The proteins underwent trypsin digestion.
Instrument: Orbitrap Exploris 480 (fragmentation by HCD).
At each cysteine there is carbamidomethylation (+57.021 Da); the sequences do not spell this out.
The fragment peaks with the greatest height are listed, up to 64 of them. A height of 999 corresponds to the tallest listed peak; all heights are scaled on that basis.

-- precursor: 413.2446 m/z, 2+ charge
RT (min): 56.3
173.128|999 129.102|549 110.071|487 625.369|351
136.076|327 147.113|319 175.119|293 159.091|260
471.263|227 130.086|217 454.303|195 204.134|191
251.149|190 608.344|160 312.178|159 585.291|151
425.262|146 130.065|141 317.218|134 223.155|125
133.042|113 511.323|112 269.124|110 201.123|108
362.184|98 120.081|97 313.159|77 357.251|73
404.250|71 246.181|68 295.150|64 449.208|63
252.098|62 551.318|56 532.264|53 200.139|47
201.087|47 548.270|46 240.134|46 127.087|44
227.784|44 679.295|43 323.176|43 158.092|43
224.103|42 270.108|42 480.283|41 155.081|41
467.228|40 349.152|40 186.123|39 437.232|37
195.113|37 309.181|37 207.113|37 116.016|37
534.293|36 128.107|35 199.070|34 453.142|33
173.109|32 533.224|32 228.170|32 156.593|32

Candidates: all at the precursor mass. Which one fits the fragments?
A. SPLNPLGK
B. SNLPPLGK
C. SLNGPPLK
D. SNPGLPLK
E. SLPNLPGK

SLNGPPLK, choice C. Totals of matched b and y ions: 3 for A, 4 for B, 6 for C, 2 for D and 4 for E.

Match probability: 0.99
Fragment ions:
m/z 147.113: y1
m/z 357.251: y3
m/z 454.303: y4
m/z 511.323: y5
m/z 625.369: y6
m/z 201.123: b2
m/z 129.102: y1-H2O
m/z 130.086: y1-NH3
m/z 608.344: y6-NH3
m/z 173.128: a2
m/z 269.124: NGP internal